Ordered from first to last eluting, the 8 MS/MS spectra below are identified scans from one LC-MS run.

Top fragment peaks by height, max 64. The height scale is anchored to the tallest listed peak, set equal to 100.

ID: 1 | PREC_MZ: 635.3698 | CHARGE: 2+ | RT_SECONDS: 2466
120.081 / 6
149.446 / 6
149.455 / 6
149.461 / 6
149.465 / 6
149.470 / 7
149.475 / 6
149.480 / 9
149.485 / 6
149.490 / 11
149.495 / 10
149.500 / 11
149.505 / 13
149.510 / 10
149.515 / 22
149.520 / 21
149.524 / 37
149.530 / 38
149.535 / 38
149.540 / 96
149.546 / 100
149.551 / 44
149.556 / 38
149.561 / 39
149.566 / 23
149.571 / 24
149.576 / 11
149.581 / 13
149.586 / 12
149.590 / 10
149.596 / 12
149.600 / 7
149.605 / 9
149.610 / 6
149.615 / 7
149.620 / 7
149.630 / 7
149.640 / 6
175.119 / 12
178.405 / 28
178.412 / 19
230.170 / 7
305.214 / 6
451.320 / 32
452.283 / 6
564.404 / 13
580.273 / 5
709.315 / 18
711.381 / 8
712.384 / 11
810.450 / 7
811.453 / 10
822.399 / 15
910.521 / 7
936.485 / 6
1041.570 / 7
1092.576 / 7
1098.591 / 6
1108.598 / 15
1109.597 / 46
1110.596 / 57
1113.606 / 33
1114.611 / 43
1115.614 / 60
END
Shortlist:
1) [+304.2071]-FMQVVVSR [90%]
Mods: a TMTpro tag on the N-terminus
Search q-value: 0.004
Species: Homo sapiens
Residues the ladder does not order: M2-Q3, V5-S7
Fragment matches:
mz,ion
175.12,y1
452.28,b1
711.38,b3
810.45,b4
120.08,immonium F
305.21,intact tag

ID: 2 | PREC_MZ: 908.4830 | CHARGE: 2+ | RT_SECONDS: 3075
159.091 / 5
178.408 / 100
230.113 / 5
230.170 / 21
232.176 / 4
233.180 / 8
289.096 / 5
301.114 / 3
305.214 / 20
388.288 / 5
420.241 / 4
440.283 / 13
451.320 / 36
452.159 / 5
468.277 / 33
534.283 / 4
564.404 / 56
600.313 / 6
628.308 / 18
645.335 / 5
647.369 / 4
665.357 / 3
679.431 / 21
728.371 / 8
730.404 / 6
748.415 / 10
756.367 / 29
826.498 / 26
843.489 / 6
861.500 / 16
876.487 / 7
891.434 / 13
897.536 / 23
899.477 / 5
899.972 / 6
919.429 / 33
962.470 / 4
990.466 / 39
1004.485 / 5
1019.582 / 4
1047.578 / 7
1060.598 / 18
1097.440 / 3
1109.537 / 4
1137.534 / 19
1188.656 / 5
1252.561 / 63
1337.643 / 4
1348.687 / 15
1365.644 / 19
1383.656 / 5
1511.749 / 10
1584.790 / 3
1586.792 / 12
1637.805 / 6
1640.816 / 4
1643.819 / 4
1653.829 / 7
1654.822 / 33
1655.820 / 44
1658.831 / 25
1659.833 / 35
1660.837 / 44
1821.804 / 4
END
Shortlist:
1) [+304.2071]-YC[+57.0215]QYAFDLK[+304.2071] [99%]
Mods: a TMTpro tag on the N-terminus, carbamidomethylation on C2 and a TMTpro tag on K9
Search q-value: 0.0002
Species: Homo sapiens
Residues the ladder does not order: none
Fragment matches:
mz,ion
451.32,y1
564.40,y2
679.43,y3
826.50,y4
897.54,y5
1060.60,y6
1188.66,y7
1348.69,y8
468.28,b1
628.31,b2
756.37,b3
919.43,b4
990.47,b5
1137.53,b6
1252.56,b7
1365.64,b8
440.28,a1
600.31,a2
728.37,a3
891.43,a4
962.47,a5
1109.54,a6
1337.64,a8
899.48,prec-H2O(2+)
899.97,prec-NH3(2+)
289.10,int. C[+57.0215]Q
452.16,int. C[+57.0215]QY
305.21,intact tag

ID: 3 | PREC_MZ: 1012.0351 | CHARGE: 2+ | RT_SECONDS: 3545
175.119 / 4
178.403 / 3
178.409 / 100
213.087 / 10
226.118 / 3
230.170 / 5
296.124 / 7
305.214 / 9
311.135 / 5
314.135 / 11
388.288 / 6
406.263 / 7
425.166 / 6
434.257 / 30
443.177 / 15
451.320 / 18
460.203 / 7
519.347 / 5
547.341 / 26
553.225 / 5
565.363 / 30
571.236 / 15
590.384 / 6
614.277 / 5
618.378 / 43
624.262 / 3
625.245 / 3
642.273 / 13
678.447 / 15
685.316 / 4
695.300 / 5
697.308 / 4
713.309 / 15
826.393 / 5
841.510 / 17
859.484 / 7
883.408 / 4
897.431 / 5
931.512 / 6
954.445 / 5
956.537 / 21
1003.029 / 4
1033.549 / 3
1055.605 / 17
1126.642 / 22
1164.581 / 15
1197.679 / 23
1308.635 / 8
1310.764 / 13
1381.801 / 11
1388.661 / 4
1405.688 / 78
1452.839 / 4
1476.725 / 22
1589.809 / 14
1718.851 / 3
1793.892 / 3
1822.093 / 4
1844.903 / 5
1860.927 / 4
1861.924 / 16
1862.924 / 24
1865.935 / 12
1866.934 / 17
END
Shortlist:
1) [+304.2071]-ELAPGSPIASVSFGAC[+57.0215]R [99%]
Mods: a TMTpro tag on the N-terminus and carbamidomethylation on C16
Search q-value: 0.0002
Species: Homo sapiens
Residues the ladder does not order: G5-S6, S10-V11, S12-C16
Fragment matches:
mz,ion
175.12,y1
697.31,y6
883.41,y8
954.45,y9
1164.58,y11
1308.64,y13
1405.69,y14
1476.73,y15
1589.81,y16
434.26,b1
547.34,b2
618.38,b3
859.48,b6
956.54,b7
1388.66,y14-NH3
406.26,a1
519.35,a2
590.38,a3
1003.03,prec-H2O(2+)
226.12,int. APG
305.21,intact tag

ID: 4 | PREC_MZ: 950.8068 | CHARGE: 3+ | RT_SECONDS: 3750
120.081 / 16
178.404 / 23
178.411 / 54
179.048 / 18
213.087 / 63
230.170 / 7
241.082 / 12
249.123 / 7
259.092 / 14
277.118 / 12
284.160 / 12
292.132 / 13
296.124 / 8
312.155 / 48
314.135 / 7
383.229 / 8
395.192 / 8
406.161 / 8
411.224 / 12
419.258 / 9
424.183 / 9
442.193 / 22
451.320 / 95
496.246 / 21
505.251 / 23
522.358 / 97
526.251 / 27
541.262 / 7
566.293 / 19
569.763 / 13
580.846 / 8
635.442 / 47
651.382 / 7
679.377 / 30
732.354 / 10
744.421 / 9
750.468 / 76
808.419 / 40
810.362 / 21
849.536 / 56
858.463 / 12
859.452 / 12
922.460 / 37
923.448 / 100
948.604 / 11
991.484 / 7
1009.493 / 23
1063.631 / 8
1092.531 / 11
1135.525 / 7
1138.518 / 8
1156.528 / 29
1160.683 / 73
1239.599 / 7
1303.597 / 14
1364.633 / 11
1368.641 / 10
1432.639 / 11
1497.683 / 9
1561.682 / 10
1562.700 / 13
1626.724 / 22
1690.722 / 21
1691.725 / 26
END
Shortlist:
1) [+304.2071]-NM[+15.9949]IENSM[+15.9949]FEEEPDVVDLAK[+304.2071] [99%]
Mods: a TMTpro tag on the N-terminus, oxidation on M2, oxidation on M7 and a TMTpro tag on K19
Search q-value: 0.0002
Species: Homo sapiens
Residues the ladder does not order: none
Fragment matches:
mz,ion
451.32,y1
522.36,y2
635.44,y3
750.47,y4
849.54,y5
948.60,y6
1063.63,y7
1160.68,y8
580.85,y8(2+)
419.26,b1
566.29,b2
679.38,b3
808.42,b4
922.46,b5
1009.49,b6
1156.53,b7
1303.60,b8
1432.64,b9
1561.68,b10
1690.72,b11
744.42,b4-CH4SO
858.46,b5-CH4SO
991.48,b6-H2O
1092.53,b7-CH4SO
1138.52,b7-H2O
1239.60,b8-CH4SO
1368.64,b9-CH4SO
1497.68,b10-CH4SO
1626.72,b11-CH4SO
651.38,a3
213.09,int. PD
241.08,int. EE-H2O
249.12,int. FE-CO
259.09,int. EE
277.12,int. FE
312.16,int. PDV
406.16,int. FEE
411.22,int. PDVV
526.25,int. PDVVD
120.08,immonium F
1691.73,b11 iso1

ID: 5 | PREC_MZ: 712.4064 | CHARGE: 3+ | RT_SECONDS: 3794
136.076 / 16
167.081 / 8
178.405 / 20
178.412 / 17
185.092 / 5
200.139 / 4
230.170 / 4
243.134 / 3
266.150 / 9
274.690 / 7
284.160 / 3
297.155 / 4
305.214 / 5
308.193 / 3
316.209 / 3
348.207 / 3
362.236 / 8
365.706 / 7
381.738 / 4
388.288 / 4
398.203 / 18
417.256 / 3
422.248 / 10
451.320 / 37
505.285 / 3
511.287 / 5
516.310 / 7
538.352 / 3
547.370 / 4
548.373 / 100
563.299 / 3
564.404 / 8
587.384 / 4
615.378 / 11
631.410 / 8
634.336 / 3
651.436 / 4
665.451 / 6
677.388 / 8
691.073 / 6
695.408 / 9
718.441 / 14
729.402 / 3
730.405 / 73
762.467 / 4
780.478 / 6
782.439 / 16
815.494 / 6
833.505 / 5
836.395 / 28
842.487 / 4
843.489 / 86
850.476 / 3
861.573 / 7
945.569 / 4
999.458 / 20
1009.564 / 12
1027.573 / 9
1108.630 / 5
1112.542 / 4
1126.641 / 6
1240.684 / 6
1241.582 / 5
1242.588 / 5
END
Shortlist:
1) [+304.2071]-GPGVDLPSVNLSM[+15.9949]PK[+304.2071] [99%]
Mods: a TMTpro tag on the N-terminus, oxidation on M13 and a TMTpro tag on K15
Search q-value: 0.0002
Species: Homo sapiens
Residues the ladder does not order: P2-G3, P7-S8
Fragment matches:
mz,ion
451.32,y1
548.37,y2
274.69,y2(2+)
695.41,y3
348.21,y3(2+)
782.44,y4
1009.56,y6
505.29,y6(2+)
1108.63,y7
362.24,b1
516.31,b3
615.38,b4
730.41,b5
843.49,b6
1027.57,b8
1126.64,b9
1240.68,b10
631.41,y3-CH4SO
316.21,y3-CH4SO(2+)
718.44,y4-CH4SO
945.57,y6-CH4SO
587.38,a4
815.49,a6
691.07,prec-CH4SO(3+)
167.08,int. PS-H2O
185.09,int. PS
266.15,int. PSV-H2O
284.16,int. PSV
398.20,int. PSVN
511.29,int. PSVNL
305.21,intact tag

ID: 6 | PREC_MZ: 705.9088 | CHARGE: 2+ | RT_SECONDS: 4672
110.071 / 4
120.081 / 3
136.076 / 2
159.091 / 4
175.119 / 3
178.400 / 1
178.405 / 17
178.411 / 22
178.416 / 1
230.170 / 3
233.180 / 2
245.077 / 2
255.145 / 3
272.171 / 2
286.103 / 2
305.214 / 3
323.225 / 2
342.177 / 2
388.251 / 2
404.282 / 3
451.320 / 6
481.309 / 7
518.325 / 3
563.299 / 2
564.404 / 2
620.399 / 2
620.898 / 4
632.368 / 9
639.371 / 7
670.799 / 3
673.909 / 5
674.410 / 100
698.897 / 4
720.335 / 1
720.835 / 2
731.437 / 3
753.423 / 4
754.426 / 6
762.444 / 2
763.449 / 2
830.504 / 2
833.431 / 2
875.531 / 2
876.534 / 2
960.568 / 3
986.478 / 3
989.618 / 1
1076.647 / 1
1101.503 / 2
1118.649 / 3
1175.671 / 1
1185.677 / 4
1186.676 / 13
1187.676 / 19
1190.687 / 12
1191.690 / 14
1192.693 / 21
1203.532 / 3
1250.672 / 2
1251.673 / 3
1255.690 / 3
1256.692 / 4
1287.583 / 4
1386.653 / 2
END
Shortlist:
1) [+304.2071]-M[+15.9949]FLNLLSPR [90%]
Mods: a TMTpro tag on the N-terminus and oxidation on M1
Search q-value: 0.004
Species: Homo sapiens
Residues the ladder does not order: M1-S7
Fragment matches:
mz,ion
175.12,y1
272.17,y2
255.15,y2-NH3
342.18,y3-NH3
762.44,b4-CH4SO
875.53,b5-CH4SO
673.91,prec-CH4SO(2+)
120.08,immonium F
305.21,intact tag
876.53,b5-CH4SO iso1

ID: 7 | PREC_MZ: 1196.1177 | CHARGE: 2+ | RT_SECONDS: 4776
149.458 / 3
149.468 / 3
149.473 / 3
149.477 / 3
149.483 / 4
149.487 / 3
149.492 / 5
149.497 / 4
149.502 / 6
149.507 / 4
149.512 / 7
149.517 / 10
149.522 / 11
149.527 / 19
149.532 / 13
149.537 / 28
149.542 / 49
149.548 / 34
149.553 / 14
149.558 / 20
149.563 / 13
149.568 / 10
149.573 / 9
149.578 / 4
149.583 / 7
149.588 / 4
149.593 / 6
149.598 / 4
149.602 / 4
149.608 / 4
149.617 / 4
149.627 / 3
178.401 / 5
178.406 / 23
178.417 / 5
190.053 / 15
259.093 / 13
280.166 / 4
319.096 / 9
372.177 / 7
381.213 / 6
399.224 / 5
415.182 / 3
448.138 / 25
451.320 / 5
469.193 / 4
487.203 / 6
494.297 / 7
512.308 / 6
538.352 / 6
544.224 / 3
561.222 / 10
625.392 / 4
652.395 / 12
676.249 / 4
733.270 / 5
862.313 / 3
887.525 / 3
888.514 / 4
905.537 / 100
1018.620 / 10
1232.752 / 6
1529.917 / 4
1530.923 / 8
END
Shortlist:
1) [+42.0106]-M[+15.9949]EELDGEPTVTLIPGVNSK[+304.2071] [99%]
Mods: acetylation on the N-terminus, oxidation on M1 and a TMTpro tag on K19
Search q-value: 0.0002
Species: Homo sapiens
Residues the ladder does not order: P8-V10, T11-L12, P14-V16
Fragment matches:
mz,ion
451.32,y1
538.35,y2
652.40,y3
905.54,y6
1018.62,y7
1232.75,y9
1529.92,y12
190.05,b1
319.10,b2
448.14,b3
561.22,b4
676.25,b5
733.27,b6
862.31,b7
887.53,y6-H2O
888.51,y6-NH3
372.18,int. EEL
399.22,int. PTVT
415.18,int. ELDG
487.20,int. EELD
512.31,int. PTVTL
625.39,int. PTVTLI

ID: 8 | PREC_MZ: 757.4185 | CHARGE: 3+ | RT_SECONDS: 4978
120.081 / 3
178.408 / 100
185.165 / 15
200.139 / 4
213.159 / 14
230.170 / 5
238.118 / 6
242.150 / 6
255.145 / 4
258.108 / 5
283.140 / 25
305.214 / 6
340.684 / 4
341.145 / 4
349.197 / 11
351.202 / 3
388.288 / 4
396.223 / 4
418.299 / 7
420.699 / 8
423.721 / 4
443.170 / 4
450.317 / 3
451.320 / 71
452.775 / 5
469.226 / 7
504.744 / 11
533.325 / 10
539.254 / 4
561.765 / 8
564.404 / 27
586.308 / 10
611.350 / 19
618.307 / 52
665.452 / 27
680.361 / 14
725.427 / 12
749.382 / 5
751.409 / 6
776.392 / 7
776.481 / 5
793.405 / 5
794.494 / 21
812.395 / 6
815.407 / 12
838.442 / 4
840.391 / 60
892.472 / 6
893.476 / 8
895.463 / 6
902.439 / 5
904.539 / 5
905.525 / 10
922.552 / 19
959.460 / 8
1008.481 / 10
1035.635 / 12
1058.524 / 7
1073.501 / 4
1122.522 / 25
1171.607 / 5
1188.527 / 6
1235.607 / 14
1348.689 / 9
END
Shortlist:
1) [+304.2071]-IDM[+15.9949]C[+57.0215]PANILQETLK[+304.2071] [99%]
Mods: a TMTpro tag on the N-terminus, oxidation on M3, carbamidomethylation on C4 and a TMTpro tag on K14
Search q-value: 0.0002
Species: Homo sapiens
Residues the ladder does not order: P5-A6
Fragment matches:
mz,ion
451.32,y1
564.40,y2
665.45,y3
794.49,y4
922.55,y5
1035.64,y6
418.30,b1
533.33,b2
680.36,b3
840.39,b4
1008.48,b6
1122.52,b7
1235.61,b8
1348.69,b9
776.48,y4-H2O
904.54,y5-H2O
905.53,y5-NH3
452.78,y5-H2O(2+)
776.39,b4-CH4SO
1058.52,b7-CH4SO
1171.61,b8-CH4SO
812.40,a4
751.41,prec-H2O(3+)
242.15,int. LQ
258.11,int. QE
283.14,int. PAN
396.22,int. PANI
443.17,int. C[+57.0215]PAN
305.21,intact tag

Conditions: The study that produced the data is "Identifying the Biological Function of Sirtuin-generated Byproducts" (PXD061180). Sample organism: Homo sapiens. Digestion: trypsin. Instrument used: Orbitrap Fusion Lumos. Fragmentation used: HCD.